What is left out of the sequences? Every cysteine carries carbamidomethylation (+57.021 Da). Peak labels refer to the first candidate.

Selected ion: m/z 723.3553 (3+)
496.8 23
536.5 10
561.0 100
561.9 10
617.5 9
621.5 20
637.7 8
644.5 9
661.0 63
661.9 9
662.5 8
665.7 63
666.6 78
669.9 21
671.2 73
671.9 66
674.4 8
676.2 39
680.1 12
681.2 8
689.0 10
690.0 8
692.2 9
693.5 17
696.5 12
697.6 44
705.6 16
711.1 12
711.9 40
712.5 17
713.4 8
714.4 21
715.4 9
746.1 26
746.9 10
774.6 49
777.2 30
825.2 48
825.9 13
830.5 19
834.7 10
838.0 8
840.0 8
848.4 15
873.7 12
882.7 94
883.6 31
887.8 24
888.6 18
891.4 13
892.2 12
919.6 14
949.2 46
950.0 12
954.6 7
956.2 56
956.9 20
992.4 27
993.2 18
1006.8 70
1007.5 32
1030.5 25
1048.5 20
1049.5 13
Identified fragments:
- y(9), 992.4
- y(10) 2+, 561.0
- y(11) 2+, 617.5
- y(12) 2+, 661.0
- y(14) 2+, 746.1
- y(15) 2+, 774.6
- y(16) 2+, 825.2
- y(17) 2+, 882.7
- y(18) 2+, 956.2
- y(19) 2+, 1006.8
- b(9), 848.4
- b(11), 1048.5
- b(13) 2+ or y(18) 3+, 637.7
- y(9) M+1, 993.2
- b(11) M+1, 1049.5
Top hit: GVTFDTGGISIKPSQGMDAMR
Probability correct: 99%
Elemental formula: C91H150N26O31S2
Theoretical neutral mass: 2167.0402 Da
Explained intensity: 37%
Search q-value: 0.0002
Residues whose order the peaks leave open: G1-V2, G8-I9, P13-R21

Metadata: Taxon: Magallana gigas. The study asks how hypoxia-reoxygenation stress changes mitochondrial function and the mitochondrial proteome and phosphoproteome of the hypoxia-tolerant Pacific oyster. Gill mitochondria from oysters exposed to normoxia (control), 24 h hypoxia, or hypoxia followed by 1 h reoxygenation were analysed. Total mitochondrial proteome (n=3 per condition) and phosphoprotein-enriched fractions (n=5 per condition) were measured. Conditions of this sample: material: gill mitochondria; extract: phosphoprotein-enriched mitochondrial proteins. The proteins had been digested by trypsin. Expect fragment mass errors of up to 0.5 m/z.